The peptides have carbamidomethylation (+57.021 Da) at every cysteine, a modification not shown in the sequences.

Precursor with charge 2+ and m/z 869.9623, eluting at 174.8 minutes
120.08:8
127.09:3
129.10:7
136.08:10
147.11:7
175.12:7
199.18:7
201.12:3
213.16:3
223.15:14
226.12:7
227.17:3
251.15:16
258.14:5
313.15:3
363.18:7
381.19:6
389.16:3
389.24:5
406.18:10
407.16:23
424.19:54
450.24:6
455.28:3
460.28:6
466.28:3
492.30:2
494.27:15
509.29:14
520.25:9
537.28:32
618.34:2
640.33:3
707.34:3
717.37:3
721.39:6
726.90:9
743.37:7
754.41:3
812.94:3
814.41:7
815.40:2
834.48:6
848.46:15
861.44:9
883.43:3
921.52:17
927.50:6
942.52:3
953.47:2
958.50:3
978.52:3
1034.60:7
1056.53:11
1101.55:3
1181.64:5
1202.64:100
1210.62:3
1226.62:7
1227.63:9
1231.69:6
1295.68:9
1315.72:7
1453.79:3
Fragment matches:
147.11,y1 +K
389.24,y3 +LE
460.28,y4 +A
717.37,y6 +QE
1202.64,y10
1315.72,y11 +I
726.90,y12^2+ +H
424.19,b3 +(carb)-DKH
537.28,b4 +I
640.33,b10^2+
129.10,y1-18
258.14,y2-18
406.18,b3-18
407.16,b3-17
520.25,b4-17
509.29,a4
861.44,precursor-17^2+
223.15,int HI-28
226.12,int PQ
251.15,int HI
743.37,int PQFLQE
120.08,immonium F
Leading candidate: (carb)-DKHIPQFLQEALEK [very strong]
Mods: carbamylation on the N-terminus; Molecular formula: C78H123N21O24; Mass error: +2.9 ppm; Intensity explained: 61%; Bond coverage: 7 of 13; From protein: General transcription factor 3C polypeptide 4 (GTF3C4, Q9UKN8); Measured neutral mass: 1737.910 Da; Order not fixed by the main ion series: D1-K2, P5-L8, Q9-E10, L12-E13

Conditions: Sample from Homo sapiens. The sample: strain: LoVo. enzyme=trypsin. The peptide ions were fragmented by HCD.